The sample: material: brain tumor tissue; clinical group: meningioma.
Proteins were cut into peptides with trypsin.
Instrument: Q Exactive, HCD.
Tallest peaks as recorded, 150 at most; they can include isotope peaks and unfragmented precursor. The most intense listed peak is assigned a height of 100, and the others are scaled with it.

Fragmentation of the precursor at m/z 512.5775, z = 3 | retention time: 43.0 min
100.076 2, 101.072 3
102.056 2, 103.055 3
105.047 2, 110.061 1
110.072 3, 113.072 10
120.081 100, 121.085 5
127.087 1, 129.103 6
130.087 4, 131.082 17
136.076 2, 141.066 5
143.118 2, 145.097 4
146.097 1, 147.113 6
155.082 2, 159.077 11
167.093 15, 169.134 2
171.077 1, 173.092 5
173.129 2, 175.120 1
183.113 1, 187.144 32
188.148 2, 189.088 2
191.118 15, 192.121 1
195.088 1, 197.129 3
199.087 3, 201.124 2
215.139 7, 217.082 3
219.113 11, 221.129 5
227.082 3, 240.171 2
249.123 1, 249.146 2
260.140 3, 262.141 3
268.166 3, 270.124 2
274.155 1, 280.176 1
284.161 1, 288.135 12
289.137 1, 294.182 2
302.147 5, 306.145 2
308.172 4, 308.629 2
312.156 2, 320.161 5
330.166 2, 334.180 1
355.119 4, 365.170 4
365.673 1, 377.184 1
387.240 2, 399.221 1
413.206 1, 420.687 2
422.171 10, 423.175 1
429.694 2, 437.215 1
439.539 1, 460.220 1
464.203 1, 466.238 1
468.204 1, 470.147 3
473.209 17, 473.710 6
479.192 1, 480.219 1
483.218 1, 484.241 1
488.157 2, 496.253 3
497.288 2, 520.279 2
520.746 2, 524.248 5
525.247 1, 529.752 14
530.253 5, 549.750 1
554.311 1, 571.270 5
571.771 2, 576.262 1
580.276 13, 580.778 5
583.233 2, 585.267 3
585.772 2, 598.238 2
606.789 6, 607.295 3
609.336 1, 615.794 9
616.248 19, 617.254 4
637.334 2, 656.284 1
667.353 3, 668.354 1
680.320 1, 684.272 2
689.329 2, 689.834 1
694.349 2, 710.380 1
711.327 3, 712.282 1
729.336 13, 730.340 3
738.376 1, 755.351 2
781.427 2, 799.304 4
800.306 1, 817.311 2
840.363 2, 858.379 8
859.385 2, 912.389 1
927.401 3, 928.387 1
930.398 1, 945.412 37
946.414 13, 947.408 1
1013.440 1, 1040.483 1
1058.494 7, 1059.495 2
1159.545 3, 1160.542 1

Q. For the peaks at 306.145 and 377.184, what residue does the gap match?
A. The distance between the peaks is 71.039, which fits the residue mass of alanine (A), 71.037.

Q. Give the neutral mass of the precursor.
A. Applying (m/z − 1.00728) × 3 yields 1534.711 Da.

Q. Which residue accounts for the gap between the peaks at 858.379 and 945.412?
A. The match is serine (S): gap 87.033, residue mass 87.032.

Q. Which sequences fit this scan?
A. GTFATLSELH[Carbamidomethyl]C[Carbamidomethyl]DK (90%)

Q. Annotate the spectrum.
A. 102.056 -> Imm-E; 110.072 -> Imm-H; 120.081 -> Imm-F; 121.085 -> Imm-F 13C; 129.103 -> y1-H2O; 130.087 -> y1-NH3; 131.082 -> a2; 141.066 -> b2-H2O; 145.097 -> internal-AT-CO; 147.113 -> y1; 155.082 -> internal-AT-H2O; 159.077 -> b2; 173.092 -> internal-AT; 173.129 -> internal-LS-CO; 183.113 -> internal-LS-H2O; 187.144 -> internal-TL-CO; 188.148 -> internal-TL-CO 13C; 189.088 -> internal-SE-CO; 191.118 -> internal-FA-CO; 192.121 -> internal-FA-CO 13C; 197.129 -> internal-TL-H2O; 201.124 -> internal-LS; 215.139 -> internal-TL; 217.082 -> internal-SE; 219.113 -> internal-FA; 221.129 -> internal-TF-CO; 249.123 -> internal-TF; 262.141 -> y2; 280.176 -> internal-LH[Carbamidomethyl]-CO; 288.135 -> b3-H2O; 289.137 -> b3-H2O 13C; 306.145 -> b3; 308.172 -> internal-LH[Carbamidomethyl]; 308.629 -> y4++; 312.156 -> internal-LSE-H2O; 320.161 -> internal-TFA; 330.166 -> internal-LSE; 355.119 -> internal-H[Carbamidomethyl]C[Carbamidomethyl]; 365.170 -> y5++; 365.673 -> y5++ 13C; 377.184 -> b4; 420.687 -> y6-H2O++; 422.171 -> y3; 423.175 -> y3 13C; 429.694 -> y6++; 437.215 -> internal-ELH[Carbamidomethyl]; 460.220 -> b5-H2O; 464.203 -> y7-H2O++; 468.204 -> internal-LH[Carbamidomethyl]C[Carbamidomethyl]; 470.147 -> internal-H[Carbamidomethyl]C[Carbamidomethyl]D; 473.209 -> y7++; 473.710 -> y7++ 13C; 520.746 -> y8-H2O++; 524.248 -> internal-SELH[Carbamidomethyl]; 525.247 -> internal-SELH[Carbamidomethyl] 13C; 529.752 -> y8++; 530.253 -> y8++ 13C; 571.270 -> y9-H2O++; 571.771 -> y9-H2O++ 13C; 580.276 -> y9++; 580.778 -> y9++ 13C; 583.233 -> internal-LH[Carbamidomethyl]C[Carbamidomethyl]D; 598.238 -> y4-H2O; 606.789 -> y10-H2O++; 607.295 -> y10-H2O++ 13C; 615.794 -> y10++; 616.248 -> y4; 617.254 -> y4 13C; 680.320 -> y11-H2O++; 689.329 -> y11++; 689.834 -> y11++ 13C; 711.327 -> y5-H2O; 729.336 -> y5; 730.340 -> y5 13C; 840.363 -> y6-H2O; 858.379 -> y6; 859.385 -> y6 13C; 927.401 -> y7-H2O; 928.387 -> y7-NH3; 945.412 -> y7; 946.414 -> y7 13C; 1040.483 -> y8-H2O; 1058.494 -> y8; 1059.495 -> y8 13C; 1159.545 -> y9; 1160.542 -> y9 13C